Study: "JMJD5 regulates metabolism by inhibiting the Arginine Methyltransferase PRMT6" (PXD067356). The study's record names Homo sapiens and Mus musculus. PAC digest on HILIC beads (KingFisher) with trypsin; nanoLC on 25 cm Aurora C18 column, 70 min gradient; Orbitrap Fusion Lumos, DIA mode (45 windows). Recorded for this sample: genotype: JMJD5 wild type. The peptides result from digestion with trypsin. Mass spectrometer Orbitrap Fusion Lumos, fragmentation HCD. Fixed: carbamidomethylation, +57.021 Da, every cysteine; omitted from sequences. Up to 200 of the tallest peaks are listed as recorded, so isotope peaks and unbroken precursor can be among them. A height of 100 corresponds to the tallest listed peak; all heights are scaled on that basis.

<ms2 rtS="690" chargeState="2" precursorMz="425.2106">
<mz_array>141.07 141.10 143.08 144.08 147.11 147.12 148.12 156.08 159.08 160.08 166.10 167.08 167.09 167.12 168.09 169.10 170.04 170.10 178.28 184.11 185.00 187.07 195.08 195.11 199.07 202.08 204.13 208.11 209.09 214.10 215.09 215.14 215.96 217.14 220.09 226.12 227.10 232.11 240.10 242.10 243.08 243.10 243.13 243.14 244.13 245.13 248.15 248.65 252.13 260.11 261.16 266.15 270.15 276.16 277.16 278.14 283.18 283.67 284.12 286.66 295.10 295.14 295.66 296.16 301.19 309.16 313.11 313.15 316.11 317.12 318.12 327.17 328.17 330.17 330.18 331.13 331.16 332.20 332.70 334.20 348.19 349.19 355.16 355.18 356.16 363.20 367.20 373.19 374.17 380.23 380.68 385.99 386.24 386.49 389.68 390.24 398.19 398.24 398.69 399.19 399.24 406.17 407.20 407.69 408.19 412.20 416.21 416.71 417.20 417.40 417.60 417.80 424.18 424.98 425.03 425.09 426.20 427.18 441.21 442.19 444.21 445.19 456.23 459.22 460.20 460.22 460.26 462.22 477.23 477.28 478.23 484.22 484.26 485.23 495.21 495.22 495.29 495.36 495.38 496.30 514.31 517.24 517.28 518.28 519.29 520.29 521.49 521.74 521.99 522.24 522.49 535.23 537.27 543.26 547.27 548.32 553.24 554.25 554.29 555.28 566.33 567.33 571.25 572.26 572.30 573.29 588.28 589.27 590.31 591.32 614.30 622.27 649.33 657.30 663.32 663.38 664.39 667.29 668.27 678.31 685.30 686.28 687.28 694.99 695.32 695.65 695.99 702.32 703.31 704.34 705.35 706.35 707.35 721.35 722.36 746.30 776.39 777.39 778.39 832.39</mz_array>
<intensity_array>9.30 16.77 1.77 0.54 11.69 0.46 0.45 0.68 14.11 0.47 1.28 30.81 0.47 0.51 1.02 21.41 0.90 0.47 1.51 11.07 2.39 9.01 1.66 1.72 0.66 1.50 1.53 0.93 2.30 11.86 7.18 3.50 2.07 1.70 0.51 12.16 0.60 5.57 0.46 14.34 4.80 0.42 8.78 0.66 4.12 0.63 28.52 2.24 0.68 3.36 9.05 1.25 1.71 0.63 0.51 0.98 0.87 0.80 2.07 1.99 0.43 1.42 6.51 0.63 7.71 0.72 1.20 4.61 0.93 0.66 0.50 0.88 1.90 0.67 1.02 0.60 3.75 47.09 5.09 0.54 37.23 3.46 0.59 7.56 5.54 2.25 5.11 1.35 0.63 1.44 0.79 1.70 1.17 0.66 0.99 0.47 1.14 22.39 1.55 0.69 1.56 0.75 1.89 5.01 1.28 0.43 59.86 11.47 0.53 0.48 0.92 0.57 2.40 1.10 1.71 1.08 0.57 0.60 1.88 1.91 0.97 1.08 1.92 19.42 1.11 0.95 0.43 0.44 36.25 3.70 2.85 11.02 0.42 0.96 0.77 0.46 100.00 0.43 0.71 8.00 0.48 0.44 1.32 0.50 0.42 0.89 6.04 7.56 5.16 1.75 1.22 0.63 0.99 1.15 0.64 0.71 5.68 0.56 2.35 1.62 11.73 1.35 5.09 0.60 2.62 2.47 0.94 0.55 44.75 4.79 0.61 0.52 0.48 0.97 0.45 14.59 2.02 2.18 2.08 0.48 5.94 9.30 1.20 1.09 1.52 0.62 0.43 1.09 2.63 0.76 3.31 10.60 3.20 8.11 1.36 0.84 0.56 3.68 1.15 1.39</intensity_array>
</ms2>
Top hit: QMLESNK 0.99
Modified residues: none
Chemical formula: C34H60N10O13S
Precursor error: +0.5 ppm
Share of listed intensity explained: 38%
Backbone bonds with an ion: 6 of 6
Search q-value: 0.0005
Measured neutral mass: 848.407 Da
Residues the ladder does not order: none
Ions assigned:
- y1, 147.11
- y1+i, 148.12
- a2, 232.11
- b2-18, 242.10
- b2-17, 243.08
- b2-18+i, 243.10
- y2-18, 243.14
- y2-17, 244.13
- y2-17+i, 245.13
- b2, 260.11
- y2, 261.16
- y5-18(2+), 286.66
- y5(2+), 295.66
- y5(2+)+i, 296.16
- internal ESN-18, 313.11
- internal LES, 330.17
- y3-18, 330.18
- internal ESN, 331.13
- y3-17, 331.16
- y3, 348.19
- y3+i, 349.19
- b3-18, 355.18
- b3-17, 356.16
- b3, 373.19
- internal MLE, 374.17
- prec-18(2+), 416.21
- prec-18(2+)+i, 416.71
- internal LESN, 444.21
- y4-18, 459.22
- y4-17, 460.20
- y4-18+i, 460.22
- y4, 477.23
- y4+i, 478.23
- b4-18, 484.22
- b4-18+i, 485.23
- b5-18, 571.25
- b5-18+i, 572.26
- y5-18, 572.30
- y5-17, 573.29
- b5, 589.27
- y5, 590.31
- y5+i, 591.32
- b6-18, 685.30
- b6-17, 686.28
- b6-17+i, 687.28
- b6, 703.31
- y6, 721.35
- y6+i, 722.36
Further peaks fit a co-eluting peptide: GEPAPPPGK, charge 2, m/z 425.23; its peaks: b2 187.07, y2 204.13, b3 284.12, y3 301.19, b4 355.16, y4 398.24, y5 495.29, y6 566.33, y7 663.38